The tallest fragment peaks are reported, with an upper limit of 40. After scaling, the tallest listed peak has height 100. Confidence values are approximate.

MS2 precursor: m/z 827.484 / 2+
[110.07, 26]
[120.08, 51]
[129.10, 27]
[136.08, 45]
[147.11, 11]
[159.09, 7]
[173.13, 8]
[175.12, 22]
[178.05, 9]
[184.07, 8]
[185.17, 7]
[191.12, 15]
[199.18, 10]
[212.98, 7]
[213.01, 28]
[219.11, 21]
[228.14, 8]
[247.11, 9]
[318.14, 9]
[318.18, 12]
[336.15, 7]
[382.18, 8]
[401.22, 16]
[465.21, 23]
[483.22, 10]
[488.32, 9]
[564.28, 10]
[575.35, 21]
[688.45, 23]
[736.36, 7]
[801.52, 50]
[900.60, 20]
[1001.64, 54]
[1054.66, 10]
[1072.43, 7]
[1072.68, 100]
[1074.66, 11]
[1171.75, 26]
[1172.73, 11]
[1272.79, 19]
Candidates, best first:
  FAYTVATVLLSTLVR (very strong)
PTMs: none; Chemical formula: C78H128N18O21; Share of listed intensity explained: 68%; Cleavages seen: 10 of 14; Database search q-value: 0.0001; From protein: Cytochrome P450 20A1 (cyp20a1, F1QHW0); Protein positions: 415-429; Species: Danio rerio; Order not shown by the fragments: F1-A2, T12-V14
Peak assignments: imm. F at 120.08 | imm. Y at 136.08 | y1 at 175.12 | a2 at 191.12 | b2 at 219.11 | int AYT-H2O at 318.14 | int AYT at 336.15 | b3 at 382.18 | b4-H2O at 465.21 | b4 at 483.22 | y4 at 488.32 | b5-H2O at 564.28 | y5 at 575.35 | b7-H2O at 736.36 | y7 at 801.52 | y8 at 900.60 | y9 at 1001.64 | y10-H2O at 1054.66 | y10 at 1072.68 | y11 at 1171.75 | y12 at 1272.79

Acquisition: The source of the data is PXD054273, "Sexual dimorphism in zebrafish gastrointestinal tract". In terms of species, the sample is from Danio rerio. Sample conditions: material: gastrointestinal tract. Digested with trypsin. Acquisition: HCD on Q Exactive HF.